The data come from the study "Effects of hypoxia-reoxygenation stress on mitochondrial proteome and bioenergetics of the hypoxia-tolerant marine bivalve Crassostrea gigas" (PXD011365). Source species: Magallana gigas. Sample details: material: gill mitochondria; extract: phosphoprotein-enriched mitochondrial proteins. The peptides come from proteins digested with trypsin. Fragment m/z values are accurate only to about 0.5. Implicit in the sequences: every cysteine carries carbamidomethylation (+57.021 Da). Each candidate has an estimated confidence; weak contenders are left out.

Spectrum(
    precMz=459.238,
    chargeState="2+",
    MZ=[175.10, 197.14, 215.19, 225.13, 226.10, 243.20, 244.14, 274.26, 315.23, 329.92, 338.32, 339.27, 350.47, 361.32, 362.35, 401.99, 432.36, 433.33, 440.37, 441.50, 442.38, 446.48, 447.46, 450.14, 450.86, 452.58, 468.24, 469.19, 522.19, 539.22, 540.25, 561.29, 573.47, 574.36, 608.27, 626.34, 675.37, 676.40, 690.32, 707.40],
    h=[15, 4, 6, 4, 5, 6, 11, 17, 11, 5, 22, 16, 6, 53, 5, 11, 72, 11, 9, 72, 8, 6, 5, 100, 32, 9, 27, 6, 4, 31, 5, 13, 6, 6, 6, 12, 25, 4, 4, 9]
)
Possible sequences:
1. EINEASVR: secure
Elemental formula: C37H64N12O15 | Calculated mass: 916.4614 Da | Explained intensity: 62% | Bonds covered: 6 of 7 | Precursor neutral mass: 916.461 Da | Order not fixed by the main ion series: E1-I2
Marked peaks:
mz,ion
175.10,y1
274.26,y2
361.32,y3
432.36,y4
561.29,y5
675.37,y6
338.32,y6^2+
243.20,b2
225.13,b2-18
468.24,b4-18
539.22,b5-18
626.34,b6-18
215.19,a2
450.14,p-18^2+
362.35,y3 iso1
433.33,y4 iso1
676.40,y6 iso1